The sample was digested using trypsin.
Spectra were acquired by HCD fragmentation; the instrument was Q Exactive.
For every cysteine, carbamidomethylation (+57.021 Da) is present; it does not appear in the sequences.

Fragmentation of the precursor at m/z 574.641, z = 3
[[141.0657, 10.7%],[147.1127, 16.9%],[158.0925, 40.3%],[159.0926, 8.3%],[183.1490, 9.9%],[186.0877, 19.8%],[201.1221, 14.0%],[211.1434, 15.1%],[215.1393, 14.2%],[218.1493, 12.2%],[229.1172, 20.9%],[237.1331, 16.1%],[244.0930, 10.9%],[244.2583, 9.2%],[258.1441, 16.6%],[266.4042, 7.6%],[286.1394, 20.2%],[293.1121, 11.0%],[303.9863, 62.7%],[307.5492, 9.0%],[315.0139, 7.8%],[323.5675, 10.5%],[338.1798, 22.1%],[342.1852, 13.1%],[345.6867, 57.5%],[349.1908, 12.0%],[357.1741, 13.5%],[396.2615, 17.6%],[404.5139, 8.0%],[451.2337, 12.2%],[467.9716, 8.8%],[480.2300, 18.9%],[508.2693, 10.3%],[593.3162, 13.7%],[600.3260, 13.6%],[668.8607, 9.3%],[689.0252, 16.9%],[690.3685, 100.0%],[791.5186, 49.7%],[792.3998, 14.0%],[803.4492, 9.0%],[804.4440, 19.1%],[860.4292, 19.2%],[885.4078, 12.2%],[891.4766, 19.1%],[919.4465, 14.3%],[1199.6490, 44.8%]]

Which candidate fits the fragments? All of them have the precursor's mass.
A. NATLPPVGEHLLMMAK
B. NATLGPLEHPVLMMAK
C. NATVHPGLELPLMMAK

Option C: NATVHPGLELPLMMAK. Matching the b and y ions to the spectrum gives 7 for A, 7 for B and 14 for C.

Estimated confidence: 99%
Explained peaks:
y_1+: 147.1127
a_2+: 158.0925
internal LP-CO: 183.1490
b_2+: 186.0877
y_2-NH3+: 201.1221
internal LP: 211.1434
y_2+: 218.1493
internal VH: 237.1331
internal TVH: 338.1798
internal PLM: 342.1852
y_6++: 345.6867
y_3+: 349.1908
b_9-H2O++: 451.2337
y_4+: 480.2300
b_10-NH3++: 508.2693
y_5+: 593.3162
y_11++: 600.3260
y_12++: 668.8607
y_6+: 690.3685
y_7+: 803.4492
y_15++: 804.4440
b_9+: 919.4465
y_11+: 1199.6490